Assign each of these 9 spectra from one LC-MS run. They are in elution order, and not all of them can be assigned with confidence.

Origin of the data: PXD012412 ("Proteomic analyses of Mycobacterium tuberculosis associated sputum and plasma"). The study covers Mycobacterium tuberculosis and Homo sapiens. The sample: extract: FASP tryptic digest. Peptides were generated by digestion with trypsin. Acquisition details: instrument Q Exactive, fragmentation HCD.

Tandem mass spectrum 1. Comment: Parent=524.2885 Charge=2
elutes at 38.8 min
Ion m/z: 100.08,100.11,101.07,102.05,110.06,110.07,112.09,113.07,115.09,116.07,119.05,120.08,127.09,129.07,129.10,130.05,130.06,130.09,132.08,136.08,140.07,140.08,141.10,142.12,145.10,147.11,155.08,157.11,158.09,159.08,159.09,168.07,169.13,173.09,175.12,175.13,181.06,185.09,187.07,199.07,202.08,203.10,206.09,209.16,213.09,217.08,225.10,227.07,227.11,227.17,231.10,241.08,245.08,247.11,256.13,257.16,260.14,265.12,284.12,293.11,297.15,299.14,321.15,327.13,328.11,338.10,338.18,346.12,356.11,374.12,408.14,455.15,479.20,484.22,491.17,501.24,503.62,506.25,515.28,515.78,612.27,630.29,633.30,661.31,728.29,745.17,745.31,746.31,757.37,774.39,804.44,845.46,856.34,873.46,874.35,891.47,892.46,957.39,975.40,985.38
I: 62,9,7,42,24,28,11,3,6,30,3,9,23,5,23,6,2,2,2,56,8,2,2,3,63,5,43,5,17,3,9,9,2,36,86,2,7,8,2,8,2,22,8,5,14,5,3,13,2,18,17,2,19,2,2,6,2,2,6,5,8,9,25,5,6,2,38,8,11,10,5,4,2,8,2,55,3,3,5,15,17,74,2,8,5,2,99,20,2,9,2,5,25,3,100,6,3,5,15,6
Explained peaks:
mz,ion
175.12,y1
804.44,y7
891.47,y8
661.31,b6
774.39,b7
873.46,b8
157.11,y1-H2O
158.09,y1-NH3
257.16,y2-NH3
227.11,b2-NH3
757.37,b7-NH3
845.46,a8
515.28,precursor-H2O²⁺
515.78,precursor-NH3²⁺
112.09,immonium R-NH3
Peptide matches: {"RSNVCTLVR": "very likely"}
Formula: C42H78N16O13S | Matched intensity: 13% | From protein: Neutrophil elastase (ELANE, P08246) | Measured neutral mass: 1046.562 Da
Probable second peptide in the scan: ATEDEYYR [z=2] - b2 173.09, y2 338.18, y3 501.24, y4 630.29, y5 745.31, y6 874.35, y7 975.40

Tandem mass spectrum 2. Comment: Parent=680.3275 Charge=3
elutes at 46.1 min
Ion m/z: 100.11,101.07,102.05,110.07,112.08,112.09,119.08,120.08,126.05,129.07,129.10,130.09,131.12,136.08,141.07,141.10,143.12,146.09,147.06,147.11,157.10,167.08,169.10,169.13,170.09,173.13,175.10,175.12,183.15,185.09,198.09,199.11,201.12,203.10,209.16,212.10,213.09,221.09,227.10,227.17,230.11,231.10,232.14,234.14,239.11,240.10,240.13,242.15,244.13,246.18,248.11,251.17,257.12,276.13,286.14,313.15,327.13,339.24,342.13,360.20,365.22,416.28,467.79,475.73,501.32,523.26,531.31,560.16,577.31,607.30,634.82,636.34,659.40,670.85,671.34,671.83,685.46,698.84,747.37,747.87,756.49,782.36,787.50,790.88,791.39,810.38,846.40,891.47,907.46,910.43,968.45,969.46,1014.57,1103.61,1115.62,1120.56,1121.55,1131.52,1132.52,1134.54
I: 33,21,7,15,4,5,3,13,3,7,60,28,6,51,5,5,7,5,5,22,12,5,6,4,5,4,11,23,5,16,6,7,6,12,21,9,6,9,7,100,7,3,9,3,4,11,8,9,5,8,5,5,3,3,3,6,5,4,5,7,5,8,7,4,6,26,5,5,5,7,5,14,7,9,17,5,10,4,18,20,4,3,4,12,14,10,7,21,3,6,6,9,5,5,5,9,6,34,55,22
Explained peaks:
mz,ion
147.11,y1
246.18,y2
416.28,y4
531.31,y5
659.40,y6
787.50,y7
467.79,y8²⁺
698.84,y12²⁺
747.37,y13²⁺
790.88,y14²⁺
969.46,y17²⁺
203.10,b2
129.10,y1-H2O
130.09,y1-NH3
782.36,y14-NH3²⁺
846.40,y15-NH3²⁺
910.43,y16-NH3²⁺
185.09,b2-H2O
313.15,b3-H2O
175.10,a2
101.07,immonium Q
102.05,immonium E
120.08,immonium F
747.87,y13²⁺ iso1
791.39,y14²⁺ iso1
Peptide matches: {"TTQQSPEDCDFKKDGLVK": "near certain"}
Formula: C86H139N23O32S | Matched intensity: 29% | From protein: Cathelicidin antimicrobial peptide (CAMP, P49913) | Measured neutral mass: 2037.961 Da

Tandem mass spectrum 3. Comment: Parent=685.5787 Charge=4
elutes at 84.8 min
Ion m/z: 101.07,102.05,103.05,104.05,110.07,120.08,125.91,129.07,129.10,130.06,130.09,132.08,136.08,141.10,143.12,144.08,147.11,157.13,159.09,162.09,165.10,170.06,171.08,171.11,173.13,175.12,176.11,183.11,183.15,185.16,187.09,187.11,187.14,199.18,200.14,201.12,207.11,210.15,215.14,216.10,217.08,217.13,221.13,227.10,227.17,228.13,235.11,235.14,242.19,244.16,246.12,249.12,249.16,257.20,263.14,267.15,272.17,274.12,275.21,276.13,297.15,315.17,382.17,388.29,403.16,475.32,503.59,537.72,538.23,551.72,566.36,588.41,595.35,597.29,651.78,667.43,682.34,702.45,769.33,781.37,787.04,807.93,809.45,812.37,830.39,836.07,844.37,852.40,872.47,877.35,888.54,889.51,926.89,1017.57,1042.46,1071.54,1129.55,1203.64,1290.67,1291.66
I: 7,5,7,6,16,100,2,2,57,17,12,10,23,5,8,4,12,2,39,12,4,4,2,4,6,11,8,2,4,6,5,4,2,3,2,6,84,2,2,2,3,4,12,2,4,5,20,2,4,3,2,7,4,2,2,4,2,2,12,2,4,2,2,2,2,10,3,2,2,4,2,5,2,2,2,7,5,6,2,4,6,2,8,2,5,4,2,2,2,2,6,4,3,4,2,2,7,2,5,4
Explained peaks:
mz,ion
147.11,y1
275.21,y2
388.29,y3
475.32,y4
588.41,y5
702.45,y6
888.54,y7
1017.57,y8
1203.64,y9
1290.67,y10
1071.54,y17²⁺
235.11,b2
382.17,b3
129.10,y1-H2O
130.09,y1-NH3
257.20,y2-H2O
207.11,a2
173.13,int. LS-CO
183.11,int. LS-H2O
200.14,int. NL-CO
201.12,int. LS
217.08,int. TD
221.13,int. FT-CO
228.13,int. NL
242.19,int. IK
246.12,int. SW-CO
249.12,int. FT
274.12,int. SW
297.15,int. NLS-H2O
315.17,int. NLS
403.16,int. SWE
101.07,immonium Q
102.05,immonium E
110.07,immonium H
120.08,immonium F
159.09,immonium W
Peptide matches: {"SFFTDDDKQDHLSWEWNLSIKK": "near certain"}
Formula: C125H179N31O39 | Matched intensity: 63% | From protein: Rho GDP-dissociation inhibitor 2 (ARHGDIB, P52566) | Measured neutral mass: 2738.286 Da

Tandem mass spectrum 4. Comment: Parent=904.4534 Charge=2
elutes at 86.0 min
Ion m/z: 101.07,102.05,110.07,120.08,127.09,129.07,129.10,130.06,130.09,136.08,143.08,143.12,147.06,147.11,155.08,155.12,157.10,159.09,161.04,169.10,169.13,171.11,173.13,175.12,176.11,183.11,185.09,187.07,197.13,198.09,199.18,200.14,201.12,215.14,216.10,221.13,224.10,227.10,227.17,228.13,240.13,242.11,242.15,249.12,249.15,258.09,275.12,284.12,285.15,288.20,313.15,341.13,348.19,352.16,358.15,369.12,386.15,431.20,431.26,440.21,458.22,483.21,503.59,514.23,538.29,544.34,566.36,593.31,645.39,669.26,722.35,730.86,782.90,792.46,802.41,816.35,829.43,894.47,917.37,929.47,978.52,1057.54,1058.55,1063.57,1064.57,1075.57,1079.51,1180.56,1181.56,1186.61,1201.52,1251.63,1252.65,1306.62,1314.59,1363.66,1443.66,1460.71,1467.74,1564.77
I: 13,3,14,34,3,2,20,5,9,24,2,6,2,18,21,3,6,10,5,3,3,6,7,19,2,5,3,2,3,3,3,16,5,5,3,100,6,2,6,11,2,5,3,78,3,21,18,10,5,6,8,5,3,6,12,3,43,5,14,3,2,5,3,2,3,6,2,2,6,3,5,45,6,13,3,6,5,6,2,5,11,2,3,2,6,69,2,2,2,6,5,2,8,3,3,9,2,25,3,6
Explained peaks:
mz,ion
147.11,y1
431.26,y4
544.34,y5
645.39,y6
792.46,y7
978.52,y9
1075.57,y10
538.29,y10²⁺
1363.66,y13
1460.71,y14
730.86,y14²⁺
249.12,b2
348.19,b3
129.10,y1-H2O
130.09,y1-NH3
1058.55,y10-NH3
1186.61,y11-NH3
593.31,y11-H2O²⁺
722.35,y14-NH3²⁺
221.13,a2
127.09,int. PG-CO
143.12,int. LG-CO
155.08,int. PG
161.04,int. GC
169.13,int. VP-CO
171.11,int. LG
187.07,int. GE
197.13,int. VP
200.14,int. NI-CO
215.14,int. TL
228.13,int. NI
258.09,int. PGC
284.12,int. PGE
285.15,int. LGN
386.15,int. PGCQ
101.07,immonium Q
102.05,immonium E
120.08,immonium F
Peptide matches: {"TFVPGCQPGEFTLGNIK": "near certain"}
Formula: C82H126N20O24S | Matched intensity: 68% | From protein: Neutrophil gelatinase-associated lipocalin (LCN2, P80188) | Measured neutral mass: 1806.892 Da

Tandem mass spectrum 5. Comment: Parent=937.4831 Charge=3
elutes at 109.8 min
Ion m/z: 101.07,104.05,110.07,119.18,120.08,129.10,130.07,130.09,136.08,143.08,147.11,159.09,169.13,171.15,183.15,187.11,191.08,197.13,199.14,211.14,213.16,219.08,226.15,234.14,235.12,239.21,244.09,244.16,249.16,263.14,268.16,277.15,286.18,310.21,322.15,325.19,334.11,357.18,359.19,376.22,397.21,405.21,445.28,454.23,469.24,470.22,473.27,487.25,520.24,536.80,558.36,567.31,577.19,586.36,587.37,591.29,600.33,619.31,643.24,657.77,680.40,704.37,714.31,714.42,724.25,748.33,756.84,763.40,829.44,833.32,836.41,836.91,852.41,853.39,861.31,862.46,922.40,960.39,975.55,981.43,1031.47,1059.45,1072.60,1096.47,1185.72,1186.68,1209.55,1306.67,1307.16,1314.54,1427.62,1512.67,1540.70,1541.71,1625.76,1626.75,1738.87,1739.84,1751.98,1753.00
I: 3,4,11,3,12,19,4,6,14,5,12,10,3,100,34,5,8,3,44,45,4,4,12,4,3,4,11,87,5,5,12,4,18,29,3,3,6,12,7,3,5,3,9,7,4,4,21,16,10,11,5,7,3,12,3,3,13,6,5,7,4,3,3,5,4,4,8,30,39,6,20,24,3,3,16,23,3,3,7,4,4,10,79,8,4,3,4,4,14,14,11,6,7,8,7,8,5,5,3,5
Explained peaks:
mz,ion
147.11,y1
244.16,y2
359.19,y3
487.25,y4
600.33,y5
763.40,y6
862.46,y7
975.55,y8
1072.60,y9
536.80,y9²⁺
1751.98,y15
199.14,b2
286.18,b3
922.40,b8
1059.45,b9
1512.67,b13
756.84,b13²⁺
1625.76,b14
129.10,y1-H2O
130.09,y1-NH3
226.15,y2-H2O
469.24,y4-H2O
470.22,y4-NH3
268.16,b3-H2O
748.33,b13-NH3²⁺
171.15,a2
183.15,int. PL-CO
187.11,int. VS
191.08,int. SM-CO
211.14,int. PL
213.16,int. LV
219.08,int. SM
235.12,int. HP
244.09,int. EN
249.16,int. YI-CO
263.14,int. VY
277.15,int. YI
310.21,int. PLV
325.19,int. PLN
334.11,int. SMD
357.18,int. LNE
376.22,int. LVY
405.21,int. YIQ
454.23,int. PLNE
473.27,int. PLVY
520.24,int. YIQD
567.31,int. PLNEL
586.36,int. PLVYI
680.40,int. PLNELI
101.07,immonium Q
104.05,immonium M
110.07,immonium H
120.08,immonium F
136.08,immonium Y
1626.75,b14 iso1
1753.00,y15 iso1
Peptide matches: {"VVSMDENFHPLNELIPLVYIQDPK": "near certain"}
Formula: C129H200N30O38S | Matched intensity: 73% | From protein: Alpha-2-macroglobulin (A2M, P01023) | Measured neutral mass: 2809.427 Da

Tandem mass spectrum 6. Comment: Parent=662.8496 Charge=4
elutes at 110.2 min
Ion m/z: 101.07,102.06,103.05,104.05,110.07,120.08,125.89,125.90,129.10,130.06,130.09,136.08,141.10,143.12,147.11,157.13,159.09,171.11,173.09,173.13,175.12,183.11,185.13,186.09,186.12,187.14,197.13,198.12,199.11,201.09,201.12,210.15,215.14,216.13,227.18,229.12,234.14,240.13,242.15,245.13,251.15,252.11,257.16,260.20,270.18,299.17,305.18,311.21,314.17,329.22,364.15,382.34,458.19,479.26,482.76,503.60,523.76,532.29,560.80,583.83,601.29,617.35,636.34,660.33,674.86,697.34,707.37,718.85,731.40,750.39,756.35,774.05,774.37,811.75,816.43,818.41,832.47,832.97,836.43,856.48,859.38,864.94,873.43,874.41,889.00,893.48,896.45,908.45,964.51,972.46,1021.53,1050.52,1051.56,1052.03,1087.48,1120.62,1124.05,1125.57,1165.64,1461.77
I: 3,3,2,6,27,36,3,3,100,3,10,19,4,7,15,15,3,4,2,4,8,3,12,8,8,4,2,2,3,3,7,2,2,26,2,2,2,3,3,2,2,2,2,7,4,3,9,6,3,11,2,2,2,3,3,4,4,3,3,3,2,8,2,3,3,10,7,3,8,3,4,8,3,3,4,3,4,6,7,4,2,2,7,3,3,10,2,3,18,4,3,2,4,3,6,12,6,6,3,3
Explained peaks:
mz,ion
147.11,y1
234.14,y2
305.18,y3
893.48,y8
964.51,y9
482.76,y9²⁺
532.29,y10²⁺
1120.62,y11
560.80,y11²⁺
617.35,y12²⁺
674.86,y13²⁺
731.40,y14²⁺
856.48,y16²⁺
707.37,y19³⁺
750.39,y20³⁺
774.05,y21³⁺
811.75,y22³⁺
216.13,b2
329.22,b3
129.10,y1-H2O
130.09,y1-NH3
1052.03,y19-NH3²⁺
198.12,b2-H2O
199.11,b2-NH3
311.21,b3-H2O
143.12,int. IG-CO
157.13,int. IA-CO
171.11,int. IG
173.09,int. AE-CO
185.13,int. IA
201.09,int. AE
201.12,int. ID-CO
227.18,int. LI
229.12,int. ID
251.15,int. HL
252.11,int. NH
270.18,int. IGV
314.17,int. IAE
364.15,int. AEY
479.26,int. HLID
102.06,immonium E
104.05,immonium M
110.07,immonium H
120.08,immonium F
136.08,immonium Y
Peptide matches: {"SKIAEYMNHLIDIGVAGFRLDASK": "toss-up", "SKIAEYMNHLIDIGVAGFRIDASK": "toss-up"}
Mass alone cannot separate the I and L versions.
Measured neutral mass: 2647.369 Da

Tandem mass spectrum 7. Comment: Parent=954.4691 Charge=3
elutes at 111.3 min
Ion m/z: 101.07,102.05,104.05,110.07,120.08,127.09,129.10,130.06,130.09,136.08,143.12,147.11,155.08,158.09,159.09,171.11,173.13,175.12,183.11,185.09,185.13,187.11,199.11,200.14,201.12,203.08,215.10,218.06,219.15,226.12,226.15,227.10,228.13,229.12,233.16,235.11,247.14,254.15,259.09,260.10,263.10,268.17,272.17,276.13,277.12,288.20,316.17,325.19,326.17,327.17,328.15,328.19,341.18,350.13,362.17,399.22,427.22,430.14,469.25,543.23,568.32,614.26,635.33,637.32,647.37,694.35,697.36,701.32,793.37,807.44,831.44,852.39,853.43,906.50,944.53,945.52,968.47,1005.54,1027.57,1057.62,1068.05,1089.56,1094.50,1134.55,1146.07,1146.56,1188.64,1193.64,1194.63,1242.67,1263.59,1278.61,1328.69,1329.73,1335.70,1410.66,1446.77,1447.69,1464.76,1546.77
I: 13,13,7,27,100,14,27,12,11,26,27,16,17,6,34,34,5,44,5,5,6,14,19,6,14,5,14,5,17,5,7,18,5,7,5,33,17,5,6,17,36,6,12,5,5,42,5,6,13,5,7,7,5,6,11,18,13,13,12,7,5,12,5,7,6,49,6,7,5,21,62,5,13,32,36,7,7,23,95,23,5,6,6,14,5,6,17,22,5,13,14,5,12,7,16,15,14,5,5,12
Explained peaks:
mz,ion
175.12,y1
288.20,y2
637.32,y5
694.35,y6
807.44,y7
906.50,y8
1193.64,y11
1446.77,y14
247.14,b2
158.09,y1-NH3
219.15,a2
254.15,int. PGV
341.18,int. PGVS
350.13,int. AYD
101.07,immonium Q
104.05,immonium M
120.08,immonium F
136.08,immonium Y
Peptide matches: {"FVMTAASCFQSQNPGVSTVVLGAYDLR": "very likely"}
Formula: C126H197N33O39S2 | Matched intensity: 28% | From protein: Azurocidin (AZU1, P20160) | Measured neutral mass: 2860.385 Da

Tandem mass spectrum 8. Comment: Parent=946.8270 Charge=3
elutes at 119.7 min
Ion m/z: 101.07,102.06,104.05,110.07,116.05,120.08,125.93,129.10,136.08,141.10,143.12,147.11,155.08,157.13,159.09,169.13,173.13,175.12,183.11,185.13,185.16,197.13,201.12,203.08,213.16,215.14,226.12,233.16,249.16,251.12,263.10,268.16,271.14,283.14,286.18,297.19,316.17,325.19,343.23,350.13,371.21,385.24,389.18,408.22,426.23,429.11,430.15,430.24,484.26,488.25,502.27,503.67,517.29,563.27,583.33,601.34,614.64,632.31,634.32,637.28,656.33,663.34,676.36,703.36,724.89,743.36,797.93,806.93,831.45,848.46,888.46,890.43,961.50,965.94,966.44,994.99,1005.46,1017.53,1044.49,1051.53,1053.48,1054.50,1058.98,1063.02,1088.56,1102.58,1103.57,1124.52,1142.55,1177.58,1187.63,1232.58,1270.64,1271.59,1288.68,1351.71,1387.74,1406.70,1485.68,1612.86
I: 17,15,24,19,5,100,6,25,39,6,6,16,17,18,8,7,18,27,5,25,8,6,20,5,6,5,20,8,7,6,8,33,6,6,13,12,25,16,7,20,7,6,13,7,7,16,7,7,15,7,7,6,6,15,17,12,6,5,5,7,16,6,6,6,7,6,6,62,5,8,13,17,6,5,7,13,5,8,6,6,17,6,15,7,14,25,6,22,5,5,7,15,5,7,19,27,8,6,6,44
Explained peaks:
mz,ion
147.11,y1
343.23,y3
517.29,y5
632.31,y6
703.36,y7
831.45,y8
1017.53,y9
1088.56,y10
1187.63,y11
1288.68,y12
1387.74,y13
1612.86,y16
806.93,y16²⁺
888.46,y17²⁺
1063.02,y20²⁺
286.18,b3
385.24,b4
488.25,b5
601.34,b6
129.10,y1-H2O
797.93,y16-H2O²⁺
1054.50,y20-NH3²⁺
155.08,b2-H2O
268.16,b3-H2O
583.33,b6-H2O
226.12,int. PGA
325.19,int. PGAV
350.13,int. SDF
426.23,int. PGAVT
120.08,immonium F
136.08,immonium Y
159.09,immonium W
Peptide matches: {"ATLVCLISDFYPGAVTVAWKADSSPVK": "near certain"}
Formula: C131H204N30O38S | Matched intensity: 45% | Measured neutral mass: 2837.459 Da

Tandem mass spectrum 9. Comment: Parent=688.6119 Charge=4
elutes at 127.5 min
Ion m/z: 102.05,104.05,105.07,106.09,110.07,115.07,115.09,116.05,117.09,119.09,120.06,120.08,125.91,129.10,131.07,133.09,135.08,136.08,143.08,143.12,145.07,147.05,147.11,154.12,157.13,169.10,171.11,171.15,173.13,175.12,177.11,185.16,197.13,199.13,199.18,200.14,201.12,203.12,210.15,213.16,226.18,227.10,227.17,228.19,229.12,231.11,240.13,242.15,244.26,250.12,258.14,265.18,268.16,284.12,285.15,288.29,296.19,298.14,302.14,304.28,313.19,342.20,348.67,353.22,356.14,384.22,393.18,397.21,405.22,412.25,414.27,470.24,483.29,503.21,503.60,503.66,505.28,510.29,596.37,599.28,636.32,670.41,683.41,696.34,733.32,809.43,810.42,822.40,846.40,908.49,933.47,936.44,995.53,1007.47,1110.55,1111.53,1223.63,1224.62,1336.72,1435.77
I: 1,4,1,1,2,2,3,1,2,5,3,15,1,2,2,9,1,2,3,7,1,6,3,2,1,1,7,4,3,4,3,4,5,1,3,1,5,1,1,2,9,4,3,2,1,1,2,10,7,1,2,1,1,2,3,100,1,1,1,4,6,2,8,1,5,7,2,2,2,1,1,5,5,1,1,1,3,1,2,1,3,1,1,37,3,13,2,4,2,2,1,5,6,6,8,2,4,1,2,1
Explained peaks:
mz,ion
175.12,y1
470.24,y4
599.28,y5
696.34,y6
348.67,y6²⁺
809.43,y7
405.22,y7²⁺
908.49,y8
995.53,y9
1110.55,y10
1223.63,y11
1336.72,y12
1435.77,y13
143.08,b2
242.15,b3
313.19,b4
384.22,b5
483.29,b6
596.37,b7
683.41,b8
115.09,a2
284.12,int. DSV-H2O
302.14,int. DSV
342.20,int. LLD
356.14,int. PEE
503.21,int. PEEF
733.32,int. PEEFMV
102.05,immonium E
104.05,immonium M
110.07,immonium H
120.08,immonium F
Peptide matches: {"AAVAAVLSPEEFMVLLDSVLPESAHR": "near certain"}
Formula: C123H199N31O38S | Matched intensity: 37% | From protein: BPI fold-containing family B member 1 (BPIFB1, Q8TDL5) | Measured neutral mass: 2750.418 Da